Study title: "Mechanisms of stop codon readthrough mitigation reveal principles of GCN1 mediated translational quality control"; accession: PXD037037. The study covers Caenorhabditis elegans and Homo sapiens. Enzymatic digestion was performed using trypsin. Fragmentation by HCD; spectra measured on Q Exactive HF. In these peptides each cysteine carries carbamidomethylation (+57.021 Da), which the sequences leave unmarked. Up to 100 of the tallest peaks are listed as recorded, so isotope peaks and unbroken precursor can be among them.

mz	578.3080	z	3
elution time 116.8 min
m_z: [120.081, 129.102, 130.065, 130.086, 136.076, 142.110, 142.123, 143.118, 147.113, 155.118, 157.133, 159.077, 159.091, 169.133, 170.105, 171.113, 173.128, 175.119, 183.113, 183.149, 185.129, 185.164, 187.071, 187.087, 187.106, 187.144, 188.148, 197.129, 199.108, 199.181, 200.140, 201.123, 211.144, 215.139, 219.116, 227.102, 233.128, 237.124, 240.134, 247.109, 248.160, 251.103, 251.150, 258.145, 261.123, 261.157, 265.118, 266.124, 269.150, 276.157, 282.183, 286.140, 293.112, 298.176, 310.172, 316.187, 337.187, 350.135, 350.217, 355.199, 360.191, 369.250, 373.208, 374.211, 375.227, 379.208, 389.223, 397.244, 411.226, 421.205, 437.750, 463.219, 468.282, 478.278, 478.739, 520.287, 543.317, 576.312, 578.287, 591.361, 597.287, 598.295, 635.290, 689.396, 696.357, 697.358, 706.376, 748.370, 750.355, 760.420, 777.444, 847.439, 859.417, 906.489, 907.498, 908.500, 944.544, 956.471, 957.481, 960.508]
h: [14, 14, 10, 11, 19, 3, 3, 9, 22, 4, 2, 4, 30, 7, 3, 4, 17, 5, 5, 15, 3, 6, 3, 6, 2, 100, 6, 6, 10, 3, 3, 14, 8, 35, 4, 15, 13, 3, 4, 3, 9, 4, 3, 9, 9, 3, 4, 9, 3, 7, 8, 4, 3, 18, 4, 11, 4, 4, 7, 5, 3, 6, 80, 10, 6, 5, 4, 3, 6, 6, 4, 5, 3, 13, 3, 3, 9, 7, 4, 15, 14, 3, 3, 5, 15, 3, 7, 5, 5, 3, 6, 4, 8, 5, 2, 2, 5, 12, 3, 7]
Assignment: VIHQLWPYVGEYTK, probability 0.99
Modified residues: none | Theoretical neutral mass: 1731.8984 Da | Intensity explained: 28% | Bonds covered: 10 of 13 | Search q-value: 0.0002 | Source protein: C2 domain-containing protein (esyt-2, A0A679L8R0) | Protein positions: 93-106 | Residues whose order the peaks leave open: V1-H3, G10-E11
Interpreted peaks: y1-H2O at 129.10, y1-NH3 at 130.09, immonium Y at 136.08, y1 at 147.11, immonium W at 159.09, a2 at 185.16, y2 at 248.16, int(VGE) at 286.14, int(GEY) at 350.14, b3 at 350.22, int(PYV) at 360.19, int(IHQ) at 379.21, b6^2 at 389.22, y3 at 411.23, y7-H2O^2 at 421.21, b7^2 at 437.75, b4 at 478.28, y8^2 at 478.74, b5 at 591.36, y5 at 597.29, y5 13C at 598.30, y6 at 696.36, y6 13C at 697.36, b6-NH3 at 760.42, b6 at 777.44, y7 at 859.42, y8 at 956.47, y8 13C at 957.48
Probable co-eluting peptide: LPEHVIPVVIEETEK [z=3] - b2 at 211.14, y2 at 276.16, b5 at 576.31, y5 at 635.29, b6 at 689.40, y6 at 748.37, y7 at 847.44